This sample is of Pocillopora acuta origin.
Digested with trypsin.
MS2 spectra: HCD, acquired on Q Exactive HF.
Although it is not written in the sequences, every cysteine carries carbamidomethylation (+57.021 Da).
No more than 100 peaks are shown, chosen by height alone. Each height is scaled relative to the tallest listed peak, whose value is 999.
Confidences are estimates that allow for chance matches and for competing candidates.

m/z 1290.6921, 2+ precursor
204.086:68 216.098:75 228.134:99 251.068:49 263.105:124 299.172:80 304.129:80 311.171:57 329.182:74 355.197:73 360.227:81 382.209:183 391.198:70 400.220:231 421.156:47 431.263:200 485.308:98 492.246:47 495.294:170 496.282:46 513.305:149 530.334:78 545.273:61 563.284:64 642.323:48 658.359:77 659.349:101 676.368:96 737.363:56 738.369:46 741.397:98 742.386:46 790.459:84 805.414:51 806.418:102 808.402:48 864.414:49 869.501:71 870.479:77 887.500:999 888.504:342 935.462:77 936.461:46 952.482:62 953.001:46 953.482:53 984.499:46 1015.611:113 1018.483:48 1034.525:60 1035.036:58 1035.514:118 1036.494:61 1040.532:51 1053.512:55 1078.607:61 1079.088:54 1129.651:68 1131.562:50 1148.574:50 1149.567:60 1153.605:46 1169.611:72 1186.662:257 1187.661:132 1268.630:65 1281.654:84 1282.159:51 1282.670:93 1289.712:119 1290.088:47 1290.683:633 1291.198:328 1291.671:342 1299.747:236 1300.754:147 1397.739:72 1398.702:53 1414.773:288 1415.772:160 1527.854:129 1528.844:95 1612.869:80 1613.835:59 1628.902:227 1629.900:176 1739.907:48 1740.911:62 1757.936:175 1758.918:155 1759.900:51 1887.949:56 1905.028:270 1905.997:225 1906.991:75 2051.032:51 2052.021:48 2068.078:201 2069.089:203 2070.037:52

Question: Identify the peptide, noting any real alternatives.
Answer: ALNTLYFETIDLGNKPPYVANVK
Conf.: very strong

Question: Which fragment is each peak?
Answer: 216.098 -> internal-NT, 228.134 -> internal-LN, 299.172 -> b3, 311.171 -> internal-LNT-H2O, 329.182 -> internal-LNT, 360.227 -> y3, 382.209 -> b4-H2O, 400.220 -> b4, 431.263 -> y4, 485.308 -> a5, 492.246 -> internal-NTLY, 495.294 -> b5-H2O, 496.282 -> b5-NH3, 513.305 -> b5, 530.334 -> y5, 545.273 -> internal-PYVAN, 642.323 -> internal-PPYVAN, 658.359 -> b6-H2O, 659.349 -> b6-NH3, 676.368 -> b6, 790.459 -> y7, 805.414 -> b7-H2O, 806.418 -> b7-NH3, 870.479 -> y8-NH3, 887.500 -> y8, 888.504 -> y8 isotope, 935.462 -> b8-NH3, 936.461 -> b8-NH3 isotope, 952.482 -> b8, 953.001 -> y17++, 953.482 -> b8 isotope, 1015.611 -> y9, 1034.525 -> y18++, 1035.036 -> y18++ isotope, 1035.514 -> b9-H2O, 1036.494 -> b9-NH3, 1053.512 -> b9, 1129.651 -> y10, 1149.567 -> b10-NH3, 1169.611 -> y11-NH3, 1186.662 -> y11, 1187.661 -> y11 isotope, 1281.654 -> b11, 1290.683 -> prec++, 1299.747 -> y12, 1300.754 -> y12 isotope, 1397.739 -> y13-NH3, 1414.773 -> y13, 1415.772 -> y13 isotope, 1527.854 -> y14, 1528.844 -> y14 isotope, 1628.902 -> y15, 1629.900 -> y15 isotope, 1739.907 -> y16-H2O, 1740.911 -> y16-NH3, 1757.936 -> y16, 1887.949 -> b17, 1905.028 -> y17, 2051.032 -> b18, 2052.021 -> b18 isotope, 2068.078 -> y18, 2069.089 -> y18 isotope

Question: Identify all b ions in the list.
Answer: b3, b4, b5, b6, b8, b9, b11, b17 and b18.

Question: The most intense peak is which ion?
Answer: The peak at m/z 887.500 is the ion y8, which here means the last 8 residues (PPYVANVK), charge 1+.

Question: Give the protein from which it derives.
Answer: Uncharacterized protein (pdam_00024017, A0A3M6TXD9, Pocillopora damicornis), residues 145 to 167 (other genes whose proteins hold it: 1).